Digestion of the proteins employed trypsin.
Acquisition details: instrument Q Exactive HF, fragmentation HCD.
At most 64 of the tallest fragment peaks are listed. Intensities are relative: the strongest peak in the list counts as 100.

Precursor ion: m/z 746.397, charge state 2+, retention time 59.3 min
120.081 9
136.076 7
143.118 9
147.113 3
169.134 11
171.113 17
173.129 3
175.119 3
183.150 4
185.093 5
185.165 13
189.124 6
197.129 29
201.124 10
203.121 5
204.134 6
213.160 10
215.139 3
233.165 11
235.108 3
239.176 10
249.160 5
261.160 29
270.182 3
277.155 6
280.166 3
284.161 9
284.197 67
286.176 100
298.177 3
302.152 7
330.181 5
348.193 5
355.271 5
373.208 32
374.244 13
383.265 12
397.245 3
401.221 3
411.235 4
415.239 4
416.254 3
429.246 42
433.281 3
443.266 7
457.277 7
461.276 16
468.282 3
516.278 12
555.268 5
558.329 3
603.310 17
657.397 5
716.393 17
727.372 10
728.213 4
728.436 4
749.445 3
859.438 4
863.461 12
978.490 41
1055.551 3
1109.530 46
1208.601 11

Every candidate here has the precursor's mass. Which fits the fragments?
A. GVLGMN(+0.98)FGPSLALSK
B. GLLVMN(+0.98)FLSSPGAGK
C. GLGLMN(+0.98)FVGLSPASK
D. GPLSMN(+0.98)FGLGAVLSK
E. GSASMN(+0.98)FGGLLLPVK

Pick B, GLLVMN(+0.98)FLSSPGAGK. Tally of matched b and y ions: 2 for A, 14 for B, 2 for C, 1 for D and 1 for E.

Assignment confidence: very strong, 99%
Labelled peaks: 284.197 -> b_3; 1109.530 -> y_11; 429.246 -> y_5; 978.490 -> y_10; 261.160 -> int(FL); 716.393 -> y_8; 171.113 -> b_2; 603.310 -> y_7; 185.165 -> int(LV-CO); 383.265 -> b_4; 516.278 -> y_6; 863.461 -> y_9; 233.165 -> int(FL-CO); 1208.601 -> y_12; 201.124 -> int(LS); 213.160 -> int(LV); 120.081 -> imm(F); 143.118 -> a_2; 204.134 -> y_2; 348.193 -> int(FLS); 555.268 -> y_11++; 355.271 -> a_4; 185.093 -> int(SP); 330.181 -> int(FLS-H2O); 147.113 -> y_1; 173.129 -> int(LS-CO)